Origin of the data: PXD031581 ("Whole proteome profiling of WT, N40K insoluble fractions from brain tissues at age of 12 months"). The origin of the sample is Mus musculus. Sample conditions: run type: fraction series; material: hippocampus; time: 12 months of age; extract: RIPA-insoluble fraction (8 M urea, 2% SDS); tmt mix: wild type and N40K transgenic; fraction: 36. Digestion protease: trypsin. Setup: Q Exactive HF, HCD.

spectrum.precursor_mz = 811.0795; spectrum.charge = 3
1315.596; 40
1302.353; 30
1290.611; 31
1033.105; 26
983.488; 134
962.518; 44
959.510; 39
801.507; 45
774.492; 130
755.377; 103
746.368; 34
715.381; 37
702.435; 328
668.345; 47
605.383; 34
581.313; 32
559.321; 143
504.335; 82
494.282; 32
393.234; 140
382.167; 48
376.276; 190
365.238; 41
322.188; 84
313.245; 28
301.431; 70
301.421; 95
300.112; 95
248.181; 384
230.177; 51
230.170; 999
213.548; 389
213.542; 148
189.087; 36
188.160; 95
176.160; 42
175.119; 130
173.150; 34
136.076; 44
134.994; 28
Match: [+229.1629]-YTSSSLDSEDC[+57.0215]RVPTQK[+229.1629] [very strong]
Calculated monoisotopic mass: 2430.2102 Da
Precursor error: +2.6 ppm
Bonds covered: 12 of 16
Protein match: Teneurin-2 (Tenm2, Q9WTS5)
Protein positions: 22-38
Species: Mus musculus
Neutral mass: 2430.217 Da
Order not fixed by the main ion series: L6-D7, S8-D10, C11-R12
Explained peaks: immonium Y 136.076 | tag ion 230.170 | a1 365.238 | y1 376.276 | b1 393.234 | b2 494.282 | y2 504.335 | y7^2+ 559.321 | b3 581.313 | y3 605.383 | b4 668.345 | y4 702.435 | b5 755.377 | y5 801.507 | b7 983.488